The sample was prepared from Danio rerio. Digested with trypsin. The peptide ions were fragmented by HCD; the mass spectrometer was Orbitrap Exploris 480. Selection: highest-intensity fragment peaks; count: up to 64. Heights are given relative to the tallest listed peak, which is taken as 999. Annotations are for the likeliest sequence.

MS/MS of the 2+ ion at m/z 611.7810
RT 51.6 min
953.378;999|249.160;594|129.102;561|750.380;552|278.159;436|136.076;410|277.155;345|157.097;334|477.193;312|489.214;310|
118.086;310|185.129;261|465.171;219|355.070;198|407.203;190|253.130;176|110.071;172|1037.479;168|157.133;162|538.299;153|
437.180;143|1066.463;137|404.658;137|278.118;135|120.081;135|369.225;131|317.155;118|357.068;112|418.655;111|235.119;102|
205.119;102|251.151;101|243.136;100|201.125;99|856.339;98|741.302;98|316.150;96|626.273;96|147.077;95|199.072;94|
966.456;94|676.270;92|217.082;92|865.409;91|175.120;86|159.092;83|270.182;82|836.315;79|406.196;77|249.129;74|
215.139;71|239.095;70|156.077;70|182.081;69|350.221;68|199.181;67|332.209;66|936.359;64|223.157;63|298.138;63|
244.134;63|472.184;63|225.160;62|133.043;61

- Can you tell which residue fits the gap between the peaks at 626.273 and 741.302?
  The separation is 115.029, consistent with aspartate (D) at residue mass 115.027.

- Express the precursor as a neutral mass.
  By the relation M = (m/z − 1.00728) × 2, M is 1221.547 Da.

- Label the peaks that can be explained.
  118.086 = y1+ +V, 278.118 = y2+ +C[Carbamidomethyl], 489.214 = y4+ +PN, 626.273 = y5+ +H, 741.302 = y6+ +D, 953.378 = y8+ +PD, 477.193 = y8++, 1066.463 = y9+ +L, 157.097 = b2+ +GV, 270.182 = b3+ +L, 472.184 = y4-NH3+, 936.359 = y8-NH3+, 407.203 = b8-H2O++, 129.102 = a2+, 465.171 = int(PDDH), 676.270 = int(PDDHPN), 110.071 = imm. H, 133.043 = imm. C(cam)

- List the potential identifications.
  {"GVLPDDHPNC[Carbamidomethyl]V": "secure"}

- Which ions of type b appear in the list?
  b2 and b3.

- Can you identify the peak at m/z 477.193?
  Assignment for m/z 477.193: y8++, i.e. the last 8 residues (PDDHPNCV), charge 2+.